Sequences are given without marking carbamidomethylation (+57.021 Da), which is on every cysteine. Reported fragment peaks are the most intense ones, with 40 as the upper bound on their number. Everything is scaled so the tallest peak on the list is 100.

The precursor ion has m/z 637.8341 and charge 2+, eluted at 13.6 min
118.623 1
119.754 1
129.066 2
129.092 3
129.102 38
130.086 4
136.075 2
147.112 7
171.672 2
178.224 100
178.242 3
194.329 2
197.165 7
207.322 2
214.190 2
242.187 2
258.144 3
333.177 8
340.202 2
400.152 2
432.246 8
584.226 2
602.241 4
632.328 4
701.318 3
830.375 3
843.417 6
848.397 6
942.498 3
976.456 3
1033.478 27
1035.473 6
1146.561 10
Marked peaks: 147.112 = y1 | 333.177 = y3 | 432.246 = y4 | 632.328 = y6 | 848.397 = y8 | 976.456 = y10 | 1033.478 = y11 | 1146.561 = y12 | 242.187 = b2 | 843.417 = b9 | 942.498 = b10 | 129.102 = y1-H2O | 130.086 = y1-NH3 | 258.144 = y2-H2O | 830.375 = y8-H2O | 214.190 = a2
Ranking: {"KIGGASEAEVGEK": "99%"}
Mods: none
Formula: C53H91N15O21
Error: +1.8 ppm
Share of listed intensity explained: 48%
Bond coverage: 8 of 12
Precursor neutral mass: 1273.654 Da
Cleavage: one end was not made by the enzyme
Order not fixed by the main ion series: G4-A5, S6-E7, A8-E9, G11-E12

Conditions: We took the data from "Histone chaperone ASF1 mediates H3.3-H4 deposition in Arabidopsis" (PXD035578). Sampled organism(s): Arabidopsis thaliana. The sample: strain: Col-0; method: IP-MS, 140 min gradient, Orbitrap. Enzyme used for proteolysis: trypsin. MS2 fragmentation method: HCD.